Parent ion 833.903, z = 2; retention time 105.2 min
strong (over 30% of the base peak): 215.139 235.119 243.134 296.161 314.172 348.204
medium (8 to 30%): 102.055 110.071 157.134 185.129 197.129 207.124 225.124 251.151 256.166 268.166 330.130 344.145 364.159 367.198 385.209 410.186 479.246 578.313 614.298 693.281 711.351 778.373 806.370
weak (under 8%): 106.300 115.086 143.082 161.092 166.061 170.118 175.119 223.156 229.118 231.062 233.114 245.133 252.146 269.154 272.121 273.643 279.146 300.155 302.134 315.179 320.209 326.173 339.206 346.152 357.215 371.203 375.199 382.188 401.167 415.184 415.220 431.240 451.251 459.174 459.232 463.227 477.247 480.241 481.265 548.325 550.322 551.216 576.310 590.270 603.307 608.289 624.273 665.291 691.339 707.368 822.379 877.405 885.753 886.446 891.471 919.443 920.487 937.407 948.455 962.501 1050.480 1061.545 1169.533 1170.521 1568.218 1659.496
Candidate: ELAAIDDVEPHLMVD
Confidence: 99%
Modified residues: none | Calculated mass: 1665.7920 Da | Intensity explained: 73% | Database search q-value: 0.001 | Observed mass: 1665.791 Da | Residues whose order the peaks leave open: E1-L2, I5-E9, H11-M13, V14-D15
Peaks accounted for: y2 +VD = 233.114 | y5 +HLM = 614.298 | y6 +P = 711.351 | b2 +EL = 243.134 | b3 +A = 314.172 | b4 +A = 385.209 | y4-H2O = 459.232 | y7-H2O = 822.379 | b2-H2O = 225.124 | b3-H2O = 296.161 | b4-H2O = 367.198 | a1 = 102.055 | a2 = 215.139 | a4 = 357.215 | internal AA-CO = 115.086 | internal AA = 143.082 | internal LA-CO = 157.134 | internal LA = 185.129 | internal PH-CO = 207.124 | internal HL-CO = 223.156 | internal ID = 229.118 | internal DD = 231.062 | internal PH = 235.119 | internal LM = 245.133 | internal HL = 251.151 | internal LAA = 256.166 | internal AID = 300.155 | internal VEP = 326.173 | internal DDV = 330.130 | internal IDD = 344.145 | internal EPH-H2O = 346.152 | internal PHL = 348.204 | internal EPH = 364.159 | internal HLM = 382.188 | internal AIDD = 415.184 | internal DDVE = 459.174 | internal EPHL = 477.247 | internal PHLM = 479.246 | internal PHLMV = 578.313 | imm H = 110.071

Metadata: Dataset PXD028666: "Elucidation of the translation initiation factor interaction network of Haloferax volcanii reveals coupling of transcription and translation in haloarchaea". The sample analysed here came from Haloferax volcanii. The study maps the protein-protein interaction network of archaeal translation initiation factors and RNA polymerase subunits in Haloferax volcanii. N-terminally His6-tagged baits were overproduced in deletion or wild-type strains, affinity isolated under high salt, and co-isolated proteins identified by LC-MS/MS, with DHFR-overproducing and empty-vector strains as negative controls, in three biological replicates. Nickel-chelating Sepharose affinity eluates dialyzed, trypsin digested, C18 desalted; nanoLC on 50 cm C18 column, Orbitrap Velos Pro, data-dependent CID or HCD MS/MS; Proteome Discoverer SEQUEST search. Conditions of this sample: material: cytoplasmic extract, nickel affinity eluate; extract: His6-tag co-affinity isolation, tryptic digest. Proteolysis: trypsin. Spectra from LTQ Orbitrap Velos, fragmentation method HCD.